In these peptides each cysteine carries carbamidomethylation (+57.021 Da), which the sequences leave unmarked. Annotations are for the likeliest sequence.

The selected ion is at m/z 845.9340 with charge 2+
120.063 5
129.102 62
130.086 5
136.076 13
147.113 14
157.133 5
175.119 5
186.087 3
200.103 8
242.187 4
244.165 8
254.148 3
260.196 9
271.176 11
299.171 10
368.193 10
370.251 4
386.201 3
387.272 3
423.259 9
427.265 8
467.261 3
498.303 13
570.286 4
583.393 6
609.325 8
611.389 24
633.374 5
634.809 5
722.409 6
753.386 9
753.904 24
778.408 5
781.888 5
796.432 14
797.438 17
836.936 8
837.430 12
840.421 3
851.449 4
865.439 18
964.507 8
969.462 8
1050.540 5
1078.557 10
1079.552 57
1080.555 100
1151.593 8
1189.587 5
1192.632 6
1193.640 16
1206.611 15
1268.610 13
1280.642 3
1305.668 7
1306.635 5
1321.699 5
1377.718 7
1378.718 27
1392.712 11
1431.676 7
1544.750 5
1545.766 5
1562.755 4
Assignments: y_1+ = 147.113 | y_2+ = 260.196 | y_3+ = 423.259 | y_5+ = 609.325 | y_6+ = 722.409 | y_7+ = 851.449 | y_9+ = 1050.540 | y_10+ = 1151.593 | y_14+ = 1562.755 | y_14++ = 781.888 | b_8+ = 840.421 | b_9+ = 969.462 | b_11++ = 570.286 | b_12+ = 1268.610 | b_12++ = 634.809 | b_13+ = 1431.676 | b_14+ = 1544.750 | y_1-H2O+ = 129.102 | y_1-NH3+ = 130.086 | y_2-H2O+ = 242.187 | p-H2O++ = 836.936 | p-NH3++ = 837.430 | imm(Y) = 136.076 | b_14+ 13C = 1545.766
Suggested sequence: KGPEQTAQEIGEYLK
ID confidence: confident, 99%
Intensity explained: 31% | Backbone bonds with an ion: 10 of 14 | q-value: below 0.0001 | Neutral mass: 1689.853 Da | Residues whose order the peaks leave open: G2-Q5, A7-Q8
Likely co-fragmented peptide: AAGVSVQNVSGTFGTAPK (2+), giving b_3+ = 200.103 | y_2+ = 244.165 | b_4+ = 299.171 | b_5+ = 386.201 | y_8+ = 778.408 | y_9+ = 865.439 | y_10+ = 964.507 | y_11+ = 1078.557 | y_12+ = 1206.611 | y_14+ = 1392.712

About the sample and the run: Peptides were produced with trypsin as the protease. These are HCD spectra acquired on Orbitrap Exploris 480.